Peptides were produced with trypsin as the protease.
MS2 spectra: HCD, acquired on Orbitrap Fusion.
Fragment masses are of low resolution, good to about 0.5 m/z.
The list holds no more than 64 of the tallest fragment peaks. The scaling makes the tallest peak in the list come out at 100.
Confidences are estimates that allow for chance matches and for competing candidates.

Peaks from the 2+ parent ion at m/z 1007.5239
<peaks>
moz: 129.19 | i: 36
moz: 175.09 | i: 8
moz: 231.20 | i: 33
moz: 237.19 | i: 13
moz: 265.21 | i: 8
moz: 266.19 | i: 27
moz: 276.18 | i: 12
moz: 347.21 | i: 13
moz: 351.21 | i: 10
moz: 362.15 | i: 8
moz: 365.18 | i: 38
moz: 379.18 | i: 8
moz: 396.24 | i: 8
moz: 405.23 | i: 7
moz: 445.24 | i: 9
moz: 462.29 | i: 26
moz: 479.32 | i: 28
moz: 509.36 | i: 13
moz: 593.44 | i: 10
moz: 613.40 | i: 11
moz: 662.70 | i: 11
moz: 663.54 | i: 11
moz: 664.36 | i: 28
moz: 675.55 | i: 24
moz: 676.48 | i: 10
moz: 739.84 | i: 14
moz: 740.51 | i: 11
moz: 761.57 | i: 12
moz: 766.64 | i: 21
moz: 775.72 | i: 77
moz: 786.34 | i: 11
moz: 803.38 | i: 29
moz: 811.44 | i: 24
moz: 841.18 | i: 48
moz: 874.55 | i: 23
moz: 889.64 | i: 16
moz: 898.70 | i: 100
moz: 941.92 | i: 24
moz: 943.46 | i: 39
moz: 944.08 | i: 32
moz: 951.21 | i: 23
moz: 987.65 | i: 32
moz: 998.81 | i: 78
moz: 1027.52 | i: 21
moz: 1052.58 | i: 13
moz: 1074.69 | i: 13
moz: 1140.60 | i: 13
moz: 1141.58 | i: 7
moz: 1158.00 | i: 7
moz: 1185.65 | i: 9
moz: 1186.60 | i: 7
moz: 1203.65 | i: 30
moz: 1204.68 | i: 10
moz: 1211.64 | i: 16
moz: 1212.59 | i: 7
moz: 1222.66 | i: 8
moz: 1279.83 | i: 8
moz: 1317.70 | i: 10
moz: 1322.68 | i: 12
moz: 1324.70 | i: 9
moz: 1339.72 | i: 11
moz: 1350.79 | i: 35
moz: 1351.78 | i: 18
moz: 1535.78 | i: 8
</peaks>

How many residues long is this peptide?
18 amino acid residues.

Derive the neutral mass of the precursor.
The expression (m/z − 1.00728) × 2 evaluates to 2013.033 Da.

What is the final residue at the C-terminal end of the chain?
Residue: leucine or isoleucine (L/I).

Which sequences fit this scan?
  KHVNPVQALSEFKAMDSI (near certain)

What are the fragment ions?
898.70 -> b16^2 | 998.81 -> precursor-H2O^2 | 775.72 -> b14^2 | 841.18 -> b15^2 | 943.46 -> y17^2 | 365.18 -> b3 | 1350.79 -> b12 | 987.65 -> b9 | 1203.65 -> b11 | 803.38 -> b7 | 479.32 -> b4 | 664.36 -> y6 | 266.19 -> b2 | 462.29 -> b4-NH3 | 811.44 -> y7 | 675.55 -> b6 | 874.55 -> b8 | 1027.52 -> y9 | 1351.78 -> b12 iso1 | 1211.64 -> y11 | 347.21 -> b3-H2O | 1140.60 -> y10 | 1074.69 -> b10 | 1322.68 -> y12-NH3 | 1339.72 -> y12 | 786.34 -> b7-NH3 | 1204.68 -> b11 iso1 | 676.48 -> b6 iso1 | 1185.65 -> b11-H2O | 1535.78 -> y14 | 1141.58 -> y10 iso1 | 1212.59 -> y11 iso1

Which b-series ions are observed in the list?
b2, b3, b4, b6, b7, b8, b9, b10, b11, b12, b14, b15 and b16.